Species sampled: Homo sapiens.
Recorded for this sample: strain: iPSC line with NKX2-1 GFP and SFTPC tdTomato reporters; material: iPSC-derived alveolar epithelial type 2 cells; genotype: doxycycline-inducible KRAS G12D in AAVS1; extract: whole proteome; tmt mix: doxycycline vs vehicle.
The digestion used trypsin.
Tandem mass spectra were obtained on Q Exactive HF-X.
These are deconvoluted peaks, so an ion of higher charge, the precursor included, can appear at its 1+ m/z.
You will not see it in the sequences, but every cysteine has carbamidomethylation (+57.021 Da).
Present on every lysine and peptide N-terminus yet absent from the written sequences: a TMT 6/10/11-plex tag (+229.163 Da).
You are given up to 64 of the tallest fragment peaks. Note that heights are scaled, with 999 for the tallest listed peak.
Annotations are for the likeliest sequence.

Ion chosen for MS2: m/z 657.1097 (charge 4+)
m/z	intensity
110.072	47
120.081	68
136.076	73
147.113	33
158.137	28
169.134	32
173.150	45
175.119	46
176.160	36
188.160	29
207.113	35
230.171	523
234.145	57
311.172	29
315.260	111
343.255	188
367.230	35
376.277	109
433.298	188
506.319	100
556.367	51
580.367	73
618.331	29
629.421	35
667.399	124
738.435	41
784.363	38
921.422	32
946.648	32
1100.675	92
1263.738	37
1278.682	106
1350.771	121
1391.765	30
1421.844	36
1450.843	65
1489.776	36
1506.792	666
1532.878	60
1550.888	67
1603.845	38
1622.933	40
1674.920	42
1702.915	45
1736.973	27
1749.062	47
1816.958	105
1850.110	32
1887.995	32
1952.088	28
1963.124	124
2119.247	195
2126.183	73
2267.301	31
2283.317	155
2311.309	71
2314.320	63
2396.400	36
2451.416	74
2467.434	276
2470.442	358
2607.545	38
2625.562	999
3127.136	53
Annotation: 110.07 imm. H, 120.08 imm. F, 230.17 tag ion, 311.17 int(PVN), 367.23 b1, 376.28 y1, 433.30 y2, 580.37 y3, 667.40 y4, 738.44 y5, 784.36 b4, 921.42 b5, 1278.68 b6, 1391.77 b7, 1489.78 b8-NH3, 1506.79 b8, 1603.85 b9, 1674.92 a10, 1702.92 b10, 1816.96 b11, 1888.00 b12
Best hit: HCQEHKLDPVNAASFGK
ID confidence: very strong, 99%
Modifications: only the fixed ones; Molecular formula: C107[13C]12H188N29[15N]3O32S; Mass error: -0.2 ppm; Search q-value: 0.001; Neutral mass: 2624.410 Da